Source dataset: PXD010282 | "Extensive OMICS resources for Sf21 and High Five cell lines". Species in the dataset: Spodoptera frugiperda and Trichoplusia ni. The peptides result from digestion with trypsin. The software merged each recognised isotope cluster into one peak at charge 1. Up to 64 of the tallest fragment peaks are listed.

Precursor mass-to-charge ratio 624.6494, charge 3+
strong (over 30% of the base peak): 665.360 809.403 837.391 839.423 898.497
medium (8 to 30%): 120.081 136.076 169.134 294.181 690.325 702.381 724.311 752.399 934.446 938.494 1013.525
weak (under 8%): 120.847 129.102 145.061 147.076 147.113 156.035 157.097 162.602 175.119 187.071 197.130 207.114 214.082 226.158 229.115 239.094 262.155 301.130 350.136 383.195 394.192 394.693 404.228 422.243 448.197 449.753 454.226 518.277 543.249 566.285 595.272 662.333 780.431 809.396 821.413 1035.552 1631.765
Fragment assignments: 147.113 (y1 +K) | 294.181 (y2 +F) | 422.243 (y3 +Q) | 665.360 (y6 +GSV) | 752.399 (y7 +S) | 839.423 (y8 +S) | 938.494 (y9 +V) | 1035.552 (y10 +P) | 518.277 (y10^2) | 543.249 (b4) | 690.325 (b5 +F) | 837.391 (b6 +F) | 934.446 (b7 +P) | 129.102 (y1-H2O) | 404.228 (y3-H2O) | 821.413 (y8-H2O) | 662.333 (a5) | 809.396 (a6) | 145.061 (int SG) | 169.134 (int PV-CO) | 197.130 (int PV) | 301.130 (int YH) | 448.197 (int YHF) | 120.081 (immonium F) | 136.076 (immonium Y)
First choice: LEYHFFPVSSGSVQFK, probability 99%
Calculated mass: 1870.9254 Da; Explained intensity: 68%; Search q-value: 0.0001; Protein's organism: Trichoplusia ni